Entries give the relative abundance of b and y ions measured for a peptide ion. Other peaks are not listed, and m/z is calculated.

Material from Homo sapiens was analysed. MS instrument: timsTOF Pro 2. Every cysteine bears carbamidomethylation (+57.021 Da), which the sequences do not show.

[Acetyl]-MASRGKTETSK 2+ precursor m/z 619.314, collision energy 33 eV
464.235	100	y4
565.283	88	y5
673.345	60	b6
906.500	36	y8
1064.569	65	y10

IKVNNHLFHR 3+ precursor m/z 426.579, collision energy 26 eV
242.186	25	b2
312.178	23	y2
412.220	59	y6++
455.298	21	b4
459.246	48	y3
469.241	95	y7++
518.775	97	y8++
569.341	15	b5
572.330	84	y4
582.823	100	y9++
706.399	23	b6
709.389	15	y5
823.432	24	y6
937.475	38	y7
1036.544	64	y8

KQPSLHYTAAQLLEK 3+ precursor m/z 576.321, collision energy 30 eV
276.155	63	y2
346.198	93	b6++
478.253	96	b8++
554.330	65	b5
587.317	99	y10++
613.320	76	b11++
669.862	59	b12++
691.389	71	b6
701.419	54	y6
735.901	62	y13++
772.456	37	y7
790.925	100	b14++
873.504	99	y8
1036.567	53	y9
1373.742	77	y12

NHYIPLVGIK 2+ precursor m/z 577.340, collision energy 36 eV
252.109	100	b2
317.218	69	y3
415.172	51	b3
416.287	26	y4
528.257	34	b4
529.371	44	y5
625.309	48	b5
626.424	63	y6
738.393	64	b6
739.508	97	y7
837.462	49	b7
894.483	60	b8
902.571	98	y8

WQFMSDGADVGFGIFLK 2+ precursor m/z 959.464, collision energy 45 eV
260.197	38	y2
315.145	56	b2
407.265	16	y3
462.214	100	b3
520.349	26	y4
577.371	38	y5
593.254	38	b4
680.286	23	b5
724.439	7	y6
781.461	25	y7
795.313	17	b6
852.334	31	b7
880.529	38	y8
923.372	24	b8
995.556	50	y9
1038.399	32	b9
1066.593	38	y10
1123.615	28	y11
1137.467	35	b10
1194.488	24	b11
1238.642	24	y12
1325.674	26	y13
1341.557	18	b12
1456.714	19	y14
1603.782	33	y15

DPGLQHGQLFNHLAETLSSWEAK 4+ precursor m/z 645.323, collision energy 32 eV
218.150	70	y2
473.741	76	b9++
533.272	50	y4
604.296	85	b11++
620.304	20	y5
707.336	61	y6
764.886	59	b14++
820.420	49	y7
879.932	100	b16++
921.468	48	y8
937.476	52	y16++
965.987	83	y17++
1023.506	49	b19++
1034.516	19	y18++
1050.510	44	y9
1121.547	61	y10
1485.733	7	y13

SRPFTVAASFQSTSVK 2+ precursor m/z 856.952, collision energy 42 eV
333.213	82	y3
521.293	100	y5
649.352	32	y6
688.378	99	b6
759.415	41	b7
796.420	78	y7
830.452	45	b8
917.484	53	b9
1025.526	83	y10
1064.552	38	b10
1192.611	56	b11
1279.643	30	b12
1467.723	31	b14

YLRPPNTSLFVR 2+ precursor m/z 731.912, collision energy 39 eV
433.256	99	b3
722.420	47	y6
741.404	51	b6
933.515	70	y8
1030.568	83	y9
1042.568	100	b9
1189.636	41	b10

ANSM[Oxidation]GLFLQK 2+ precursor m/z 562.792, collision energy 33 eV
275.171	47	y2
388.255	60	y3
420.155	61	b4
477.176	52	b5
535.324	100	y4
648.408	51	y5
705.429	78	y6
737.329	33	b7
852.465	6	y7
939.497	82	y8

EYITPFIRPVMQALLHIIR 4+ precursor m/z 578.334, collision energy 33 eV
269.677	74	y4++
293.113	45	b2
401.287	93	y3
538.346	71	y4
651.430	53	y5
723.940	75	y12++
764.514	49	y6
780.482	69	y13++
835.551	43	y7
854.016	100	y14++
902.543	43	y15++
963.610	26	y8
1094.650	33	y9

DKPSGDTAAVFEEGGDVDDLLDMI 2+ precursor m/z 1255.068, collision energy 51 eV
263.142	34	y2
491.253	21	y4
600.262	24	b6
604.337	36	y5
701.310	40	b7
719.364	12	y6
772.347	51	b8
834.391	18	y7
843.384	40	b9
933.460	25	y8
942.453	100	b10
1048.487	3	y9
1089.521	14	b11
1105.508	14	y10
1162.530	15	y11
1218.564	10	b12
1291.572	22	y12
1347.606	30	b13
1404.628	22	b14
1420.615	14	y13
1567.683	12	y14
1576.676	6	b16
1675.745	10	b17

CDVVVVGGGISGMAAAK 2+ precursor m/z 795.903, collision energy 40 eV
276.065	80	b2
375.133	63	b3
474.202	97	b4
548.286	81	y6
573.270	52	b5
748.402	45	y8
805.424	50	y9
862.445	73	y10
919.467	100	y11
1018.535	69	y12
1100.541	86	b12
1117.603	43	y13

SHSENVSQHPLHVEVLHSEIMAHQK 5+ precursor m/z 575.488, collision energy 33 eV
483.267	44	y4
503.720	62	b9++
552.247	7	b10++
555.216	47	b5
614.308	34	y5
646.843	53	y11++
654.284	82	b6
711.364	100	y12++
727.392	33	y6
897.450	85	b16++
934.496	81	y16++
943.467	22	y8
965.980	78	b17++
1520.789	7	y13

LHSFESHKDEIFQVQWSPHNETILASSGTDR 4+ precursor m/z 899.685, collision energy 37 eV
251.150	20	b2
338.182	16	b3
448.215	41	y4
483.743	76	b8++
535.247	50	y5
541.257	66	b9++
605.778	65	b10++
622.279	56	y6
662.320	52	b11++
693.316	57	y7
700.842	49	y13++
701.325	7	b6
735.854	77	b12++
749.368	100	y14++
792.884	89	y15++
799.884	57	b13++
806.400	47	y8
849.418	48	b14++
885.924	59	y16++
913.447	57	b15++
1020.532	15	y10
1063.517	65	y19++
1137.051	59	y20++
1149.575	67	y11
1263.618	34	y12
1470.701	45	b12
1629.776	7	y28++